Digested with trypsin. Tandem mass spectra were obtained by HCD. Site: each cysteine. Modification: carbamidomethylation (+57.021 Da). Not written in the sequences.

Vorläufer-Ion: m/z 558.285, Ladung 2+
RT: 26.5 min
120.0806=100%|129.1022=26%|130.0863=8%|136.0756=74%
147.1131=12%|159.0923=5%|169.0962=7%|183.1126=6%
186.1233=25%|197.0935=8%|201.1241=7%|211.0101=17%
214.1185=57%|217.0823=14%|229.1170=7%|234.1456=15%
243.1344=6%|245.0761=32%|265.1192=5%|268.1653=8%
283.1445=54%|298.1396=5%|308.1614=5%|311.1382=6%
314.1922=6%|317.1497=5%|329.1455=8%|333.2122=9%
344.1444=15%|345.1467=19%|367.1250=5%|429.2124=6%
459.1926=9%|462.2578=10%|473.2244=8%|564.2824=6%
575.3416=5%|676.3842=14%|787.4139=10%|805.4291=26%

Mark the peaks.
147.1131 (y1 +K) | 234.1456 (y2 +S) | 333.2122 (y3 +V) | 462.2578 (y4 +E) | 575.3416 (y5 +I) | 676.3842 (y6 +T) | 805.4291 (y7 +E) | 311.1382 (b2 +FY) | 129.1022 (y1-H2O) | 130.0863 (y1-NH3) | 787.4139 (y7-H2O) | 283.1445 (a2) | 201.1241 (internal EV-CO) | 229.1170 (internal EV) | 243.1344 (internal IE) | 473.2244 (internal ETIE) | 120.0806 (Imm-F) | 136.0756 (Imm-Y)

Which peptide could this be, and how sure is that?
FYETIEVSK [confident, 99%]

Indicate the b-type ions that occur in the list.
b2.